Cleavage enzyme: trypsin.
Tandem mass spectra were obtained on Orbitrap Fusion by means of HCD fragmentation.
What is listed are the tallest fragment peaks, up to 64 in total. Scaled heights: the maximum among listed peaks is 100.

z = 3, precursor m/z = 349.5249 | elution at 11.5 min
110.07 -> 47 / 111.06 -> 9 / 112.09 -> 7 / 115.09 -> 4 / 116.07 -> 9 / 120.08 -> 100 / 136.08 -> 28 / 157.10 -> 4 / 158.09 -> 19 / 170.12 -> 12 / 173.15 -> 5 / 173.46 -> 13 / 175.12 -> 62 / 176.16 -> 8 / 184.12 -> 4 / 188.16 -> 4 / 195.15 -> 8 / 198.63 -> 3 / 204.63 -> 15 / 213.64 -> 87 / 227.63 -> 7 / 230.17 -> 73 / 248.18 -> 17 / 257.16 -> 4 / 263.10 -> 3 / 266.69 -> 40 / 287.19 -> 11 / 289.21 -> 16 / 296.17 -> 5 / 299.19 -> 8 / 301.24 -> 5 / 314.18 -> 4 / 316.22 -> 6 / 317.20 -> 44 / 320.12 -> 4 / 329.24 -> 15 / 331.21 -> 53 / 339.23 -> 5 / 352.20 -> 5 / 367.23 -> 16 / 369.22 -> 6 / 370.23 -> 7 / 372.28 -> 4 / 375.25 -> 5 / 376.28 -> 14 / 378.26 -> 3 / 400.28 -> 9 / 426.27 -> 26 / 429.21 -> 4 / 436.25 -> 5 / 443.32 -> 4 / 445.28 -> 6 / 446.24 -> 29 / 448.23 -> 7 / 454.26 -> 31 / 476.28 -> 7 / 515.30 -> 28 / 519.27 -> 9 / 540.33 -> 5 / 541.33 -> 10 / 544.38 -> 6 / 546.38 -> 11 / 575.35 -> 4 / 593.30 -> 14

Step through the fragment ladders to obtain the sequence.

Precursor: m/z 349.5249; charge: 3+; neutral mass: 1045.553 Da.

y series, C-terminal residue first, counted from water plus a proton (19.018):
y1 175.12: +156.10 = R
y? 331.21: +156.09 = a gap that fits R, or G + V (order open)
y? 446.24: +115.03 = D
y? 593.30: +147.06 = F
Step from the last y ion to MH+: 453.26 = a gap that fits H + S, after taking off the terminal +229.16 (order open)

b ions: N-terminus first, starting mass one proton (1.007):
b1 317.20: +316.19 = S with the terminal +229.16
b2 454.26: +137.06 = H

From these steps alone: [+229.1629]-SHFD{156.09}R.

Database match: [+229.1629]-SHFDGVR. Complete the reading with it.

156.09: GV, 156.090 by calculation
The whole peptide comes to 1045.551 Da, against 1045.553 measured.

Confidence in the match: 99%
Assigned peaks:
110.07,immonium H
112.09,immonium R-NH3
120.08,immonium F
157.10,int GV
158.09,y(1)-NH3
175.12,y(1)
227.63,b(2)^2
230.17,cleaved tag
257.16,y(2)-NH3
263.10,int FD
289.21,a(1)
314.18,y(3)-NH3
317.20,b(1)
320.12,int FDG
331.21,y(3)
426.27,a(2)
429.21,y(4)-NH3
436.25,b(2)-H2O
446.24,y(4)
454.26,b(2)
593.30,y(5)